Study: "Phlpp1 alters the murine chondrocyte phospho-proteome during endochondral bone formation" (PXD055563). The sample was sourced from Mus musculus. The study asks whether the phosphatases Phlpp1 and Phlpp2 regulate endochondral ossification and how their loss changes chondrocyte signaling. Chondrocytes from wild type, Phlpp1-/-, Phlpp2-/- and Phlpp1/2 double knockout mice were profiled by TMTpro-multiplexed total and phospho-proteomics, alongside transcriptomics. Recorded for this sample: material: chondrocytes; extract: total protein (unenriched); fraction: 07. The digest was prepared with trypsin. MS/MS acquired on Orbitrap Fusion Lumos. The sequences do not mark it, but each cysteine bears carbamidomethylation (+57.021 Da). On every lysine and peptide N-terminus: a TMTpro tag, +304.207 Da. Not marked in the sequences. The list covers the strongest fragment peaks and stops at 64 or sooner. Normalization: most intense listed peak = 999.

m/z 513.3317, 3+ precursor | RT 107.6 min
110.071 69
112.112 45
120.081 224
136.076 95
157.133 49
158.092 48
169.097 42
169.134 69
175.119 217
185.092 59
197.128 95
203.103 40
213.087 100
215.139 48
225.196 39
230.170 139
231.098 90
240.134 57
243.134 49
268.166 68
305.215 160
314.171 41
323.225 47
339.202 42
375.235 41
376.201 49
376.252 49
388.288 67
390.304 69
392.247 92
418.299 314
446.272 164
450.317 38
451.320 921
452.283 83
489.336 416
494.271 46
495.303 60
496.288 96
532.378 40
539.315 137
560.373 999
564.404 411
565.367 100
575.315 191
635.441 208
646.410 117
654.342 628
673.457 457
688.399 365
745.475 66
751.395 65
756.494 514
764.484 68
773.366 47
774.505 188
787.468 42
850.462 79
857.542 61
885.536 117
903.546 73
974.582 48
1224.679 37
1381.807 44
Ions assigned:
451.320  y(1) +K
564.404  y(2) +L
635.441  y(3) +A
764.484  y(4) +E
418.299  b(1) +L
489.336  b(2) +A
560.373  b(3) +A
673.457  b(4) +L
774.505  b(5) +T
903.546  b(6) +E
974.582  b(7) +A
756.494  b(5)-H2O
885.536  b(6)-H2O
390.304  a(1)
532.378  a(3)
197.128  internal LT-H2O
203.103  internal TE-CO
213.087  internal TE-H2O
215.139  internal LT
231.098  internal TE
314.171  internal EAL
305.215  intact tag
Potential peptides:
  LAALTEALK [99%]
Precursor error: -0.2 ppm | Backbone bonds with an ion: 8 of 8 | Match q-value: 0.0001 | Protein match: Protein SHQ1 homolog (Shq1, Q7TMX5) | Location: 400-408